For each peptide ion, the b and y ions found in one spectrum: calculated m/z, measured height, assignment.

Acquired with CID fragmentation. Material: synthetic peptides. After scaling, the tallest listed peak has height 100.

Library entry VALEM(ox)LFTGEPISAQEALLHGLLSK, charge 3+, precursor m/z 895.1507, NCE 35
347.229 1 y3+
413.239 2 b4+
517.334 5 y5+
560.275 4 b5+
604.854 1 y11++
640.372 1 y12++
654.393 6 y6+
673.359 9 b6+
683.888 6 y13++
767.477 5 y7+
788.956 43 y15++
820.427 10 b7+
853.478 14 y16++
880.561 3 y8+
881.989 73 y17++
921.475 3 b8+
932.512 75 y18++
951.599 3 y9+
978.496 3 b9+
1006.047 100 y19++
1062.589 39 y20++
1080.641 2 y10+
1084.059 1 b20++
1107.539 7 b10+
1136.106 39 y21++
1169.112 2 b22++
1200.628 16 y22++
1208.700 3 y11+
1225.654 1 b23++
1257.170 5 y23++
1279.737 2 y12+
1366.769 3 y13+
1576.906 2 y15+

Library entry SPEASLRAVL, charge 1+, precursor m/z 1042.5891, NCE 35
314.135 1 b3+
385.172 3 b4+
458.309 4 y4+
472.204 3 b5+
571.393 6 y5+
585.288 4 b6+
658.425 4 y6+
729.462 100 y7+
741.389 40 b7+
812.426 16 b8+
858.504 23 y8+
911.495 38 b9+
955.557 4 y9+

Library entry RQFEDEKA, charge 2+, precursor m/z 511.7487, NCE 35
218.150 7 y2+
285.167 4 b2+
347.193 36 y3+
432.235 6 b3+
433.698 1 y7++
462.219 4 y4+
467.225 4 b7++
561.278 14 b4+
676.305 100 b5+
805.348 60 b6+
933.442 1 b7+

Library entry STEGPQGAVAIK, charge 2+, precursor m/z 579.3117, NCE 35
189.087 7 b2+
260.197 10 y2+
318.130 7 b3+
331.234 34 y3+
375.151 10 b4+
392.240 10 y8++
420.751 7 y9++
430.302 17 y4+
472.204 2 b5+
485.272 100 y10++
501.340 7 y5+
535.796 5 y11++
558.361 34 y6+
600.262 7 b6+
686.420 2 y7+
728.321 5 b8+
783.472 50 y8+
827.389 17 b9+
840.494 91 y9+
898.427 12 b10+
969.536 31 y10+
1011.511 45 b11+

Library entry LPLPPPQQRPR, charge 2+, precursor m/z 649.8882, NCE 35
211.144 2 b2+
272.172 4 y2+
324.228 1 b3+
391.225 5 y6++
421.281 6 b4+
439.751 12 y7++
488.278 100 y8++
514.306 3 b9++
518.334 6 b5+
544.820 16 y9++
556.331 6 y4+
562.832 7 b10++
593.346 21 y10++
615.386 2 b6+
781.443 4 y6+
878.495 20 y7+
975.548 20 y8+
1027.605 6 b9+
1088.632 5 y9+
1124.657 2 b10+

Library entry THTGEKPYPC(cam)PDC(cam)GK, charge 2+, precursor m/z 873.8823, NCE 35
340.162 20 b3+
364.165 33 y3+
479.192 5 y4+
498.699 8 y8++
526.226 31 b5+
547.226 4 y9++
576.245 32 y5+
654.321 33 b6+
704.305 4 y12++
736.275 6 y6+
751.373 7 b7+
754.829 52 y13++
772.319 15 b13++
800.830 15 b14++
823.359 12 y14++
833.328 94 y7+
914.437 49 b8+
996.391 5 y8+
1093.444 100 y9+
1171.520 44 b10+
1221.539 27 y10+
1350.582 4 y11+
1383.600 54 b12+
1407.603 29 y12+
1508.651 28 y13+
1600.652 1 b14+

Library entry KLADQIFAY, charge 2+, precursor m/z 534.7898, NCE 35
182.081 46 y1+
242.186 3 b2+
253.118 30 y2+
313.223 3 b3+
400.187 21 y3+
408.734 4 b7++
428.250 5 b4+
444.253 29 b8++
513.271 12 y4+
556.309 7 b5+
641.329 3 y5+
669.393 31 b6+
756.356 5 y6+
816.461 55 b7+
827.393 8 y7+
887.499 100 b8+

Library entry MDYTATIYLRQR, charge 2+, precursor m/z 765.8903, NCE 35
303.178 1 y2+
475.283 1 y7++
511.186 2 b4+
561.325 2 y9++
642.857 100 y10++
700.370 1 y11++
735.426 4 y5+
848.510 1 y6+
949.558 1 y7+
1228.603 2 b10+
1356.662 3 b11+

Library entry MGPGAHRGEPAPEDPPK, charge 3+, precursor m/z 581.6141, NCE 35
244.166 6 y2+
341.218 61 y3+
343.143 2 b4+
414.181 2 b5+
425.719 2 y8++
447.206 10 b9++
456.245 2 y4+
495.732 3 b10++
518.751 31 y10++
531.251 8 b11++
551.240 4 b6+
596.801 1 y11++
644.299 5 b13++
665.331 6 y12++
682.341 4 y6+
700.849 4 y13++
701.812 100 b14++
729.360 4 y14++
750.338 2 b15++
764.362 3 b8+
777.887 6 y15++
798.865 2 b16++
806.397 4 y16++
850.430 6 y8+
893.405 5 b9+
990.457 1 b10+
1061.495 2 b11+

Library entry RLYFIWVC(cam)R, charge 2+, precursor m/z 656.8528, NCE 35
270.192 6 b2+
310.652 6 y4++
335.150 12 y2+
433.256 12 b3+
434.218 12 y3+
440.247 6 b6++
522.260 100 y7++
578.802 19 y8++
580.324 19 b4+
620.297 50 y4+
693.408 56 b5+
733.381 25 y5+
879.488 62 b6+
880.450 56 y6+
978.556 88 b7+
1043.513 56 y7+
1138.587 56 b8+
1156.597 81 y8+